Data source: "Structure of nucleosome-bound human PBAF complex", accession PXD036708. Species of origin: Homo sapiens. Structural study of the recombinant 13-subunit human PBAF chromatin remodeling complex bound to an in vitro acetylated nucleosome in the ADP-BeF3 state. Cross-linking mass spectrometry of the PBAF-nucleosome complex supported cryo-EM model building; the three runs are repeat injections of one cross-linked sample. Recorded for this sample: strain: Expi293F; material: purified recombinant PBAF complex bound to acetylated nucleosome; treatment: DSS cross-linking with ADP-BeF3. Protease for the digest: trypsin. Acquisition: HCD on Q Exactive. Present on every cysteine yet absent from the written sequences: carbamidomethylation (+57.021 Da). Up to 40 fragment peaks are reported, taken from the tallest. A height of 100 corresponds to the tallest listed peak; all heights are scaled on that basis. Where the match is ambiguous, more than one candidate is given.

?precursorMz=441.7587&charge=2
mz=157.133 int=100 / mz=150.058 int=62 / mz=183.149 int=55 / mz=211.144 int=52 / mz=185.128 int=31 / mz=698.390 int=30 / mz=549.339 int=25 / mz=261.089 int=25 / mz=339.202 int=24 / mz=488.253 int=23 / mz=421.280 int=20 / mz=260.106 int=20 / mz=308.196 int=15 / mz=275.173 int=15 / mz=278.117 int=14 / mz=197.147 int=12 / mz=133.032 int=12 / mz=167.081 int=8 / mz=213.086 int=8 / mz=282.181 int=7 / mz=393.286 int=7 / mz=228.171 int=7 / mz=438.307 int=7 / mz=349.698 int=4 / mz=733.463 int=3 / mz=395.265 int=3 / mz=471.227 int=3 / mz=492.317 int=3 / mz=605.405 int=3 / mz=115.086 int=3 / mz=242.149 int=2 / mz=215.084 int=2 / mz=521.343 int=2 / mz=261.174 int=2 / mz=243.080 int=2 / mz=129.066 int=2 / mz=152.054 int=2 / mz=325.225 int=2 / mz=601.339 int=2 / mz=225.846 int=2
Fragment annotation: 150.06: y1, 278.12: y2, 488.25: y4, 601.34: y5, 698.39: y6, 185.13: b2, 282.18: b3, 395.27: b4, 492.32: b5, 605.41: b6, 733.46: b7, 260.11: y2-18, 261.09: y2-17, 471.23: y4-17, 157.13: a2, 183.15: internal IP-28, 211.14: internal IP, 242.15: internal IQ, 308.20: internal PLP, 339.20: internal PIQ, 421.28: internal IPLP, 549.34: internal PLPIQ
Candidates:
1. AIPLPIQM (prob. 99%)
Mods: none; Formula: C41H71N9O10S; Monoisotopic mass: 881.5045 Da; Mass error: -1.8 ppm; Bonds covered: 6 of 7; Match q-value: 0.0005; Taxon: Homo sapiens; Measured neutral mass: 881.503 Da; Specificity: one end was not made by the enzyme